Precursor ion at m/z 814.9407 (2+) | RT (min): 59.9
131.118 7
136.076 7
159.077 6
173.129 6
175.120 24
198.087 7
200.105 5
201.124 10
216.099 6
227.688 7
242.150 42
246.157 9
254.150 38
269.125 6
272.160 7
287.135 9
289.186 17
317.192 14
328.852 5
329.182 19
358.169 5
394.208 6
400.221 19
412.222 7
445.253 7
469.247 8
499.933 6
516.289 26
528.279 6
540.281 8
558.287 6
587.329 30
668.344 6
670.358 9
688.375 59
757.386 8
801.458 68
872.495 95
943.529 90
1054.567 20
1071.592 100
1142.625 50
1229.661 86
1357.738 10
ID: ASLQSAQAALTAAQAAR
Probability correct: 0.99
Mods: none
Molecular formula: C67H117N23O24
Theoretical neutral mass: 1627.8642 Da
Bonds covered: 15 of 16
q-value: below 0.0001
Source protein: Secretion protein HlyD family protein (Pden_2675, A1B5G8)
Residues: 114-130
Organism: Paracoccus denitrificans
Order taken from the database: A1-S2
Peak annotations:
159.077  b2
173.129  internal SL-CO
175.120  y1
198.087  internal QS-H2O
201.124  internal SL
216.099  internal QS
242.150  internal LQ
246.157  y2
254.150  b3-H2O
269.125  internal QSA-H2O
272.160  b3
287.135  internal QSA
317.192  y3
329.182  internal SLQ
400.221  b4
445.253  y4
469.247  b5-H2O
516.289  y5
540.281  b6-H2O
558.287  b6
587.329  y6
668.344  b7-H2O
670.358  y7-H2O
688.375  y7
757.386  b8
801.458  y8
872.495  y9
943.529  y10
1054.567  y11-NH3
1071.592  y11
1142.625  y12
1229.661  y13
1357.738  y14

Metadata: Sample origin: Paracoccus denitrificans PD1222. Sample details: strain: PD1222; material: cells; time: mid-exponential phase; extract: SDS lysate, tryptic peptides (SP3). The digestion used trypsin. Instrument = Q Exactive.